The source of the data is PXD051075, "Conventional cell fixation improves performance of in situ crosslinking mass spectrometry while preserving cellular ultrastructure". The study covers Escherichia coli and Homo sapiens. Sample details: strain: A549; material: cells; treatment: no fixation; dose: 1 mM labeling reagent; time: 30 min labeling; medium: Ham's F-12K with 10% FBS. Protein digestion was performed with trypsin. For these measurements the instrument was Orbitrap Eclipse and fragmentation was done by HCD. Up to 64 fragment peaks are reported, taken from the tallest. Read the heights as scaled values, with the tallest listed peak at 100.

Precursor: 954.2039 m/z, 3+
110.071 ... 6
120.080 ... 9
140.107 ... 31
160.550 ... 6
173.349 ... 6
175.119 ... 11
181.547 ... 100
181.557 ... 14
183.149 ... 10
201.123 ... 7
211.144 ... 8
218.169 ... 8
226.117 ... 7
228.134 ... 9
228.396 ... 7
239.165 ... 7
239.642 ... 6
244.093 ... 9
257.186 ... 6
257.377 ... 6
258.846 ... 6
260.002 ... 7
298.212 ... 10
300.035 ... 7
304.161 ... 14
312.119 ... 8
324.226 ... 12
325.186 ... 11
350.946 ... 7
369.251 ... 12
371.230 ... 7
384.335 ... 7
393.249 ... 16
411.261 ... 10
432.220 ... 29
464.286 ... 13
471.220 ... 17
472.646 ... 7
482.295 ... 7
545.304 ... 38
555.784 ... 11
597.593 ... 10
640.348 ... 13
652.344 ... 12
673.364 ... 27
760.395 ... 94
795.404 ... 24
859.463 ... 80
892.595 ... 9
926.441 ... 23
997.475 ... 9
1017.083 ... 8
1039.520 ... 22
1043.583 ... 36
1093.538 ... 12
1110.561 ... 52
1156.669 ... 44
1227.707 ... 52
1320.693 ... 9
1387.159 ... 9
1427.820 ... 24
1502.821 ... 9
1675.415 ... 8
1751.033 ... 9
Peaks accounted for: y1 +R at 175.119; y2 +E at 304.161; y3 +Q at 432.220; y4 +L at 545.304; y5 +Q at 673.364; y6 +S at 760.395; y7 +V at 859.463; y8 +K[Propionyl] at 1043.583; y9 +L at 1156.669; y10 +A at 1227.707; y12 +SI at 1427.820; y15 +PLI at 1751.033; b2 +IN at 228.134; b4 +QD at 471.220; b7 +PQV at 795.404; b8 +M at 926.441; b9 +L at 1039.520; b10 +A at 1110.561; b12 +PL at 1320.693; b10-NH3 at 1093.538; int(PL-CO) at 183.149; int(IS) at 201.123; int(PL) at 211.144; int(PQ) at 226.117; int(QD) at 244.093; int(LK[Propionyl]) at 298.212; int(PLI) at 324.226; int(PQV) at 325.186; int(ALK[Propionyl]) at 369.251; int(K[Propionyl]VS) at 371.230; int(PLIS) at 411.261; int(PQVMLA) at 640.348
Possible sequences: {"INQDPQVMLAPLISIALK[Propionyl]VSQLQER": 0.90}
Chemical formula: C127H218N34O38S; Calculated monoisotopic mass: 2859.5892 Da; Mass error: +0.2 ppm; Share of listed intensity explained: 66%; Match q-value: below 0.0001; From protein: Phosphoglucomutase-1 (PGM1, P36871); Residues: 528-552; Taxon: Homo sapiens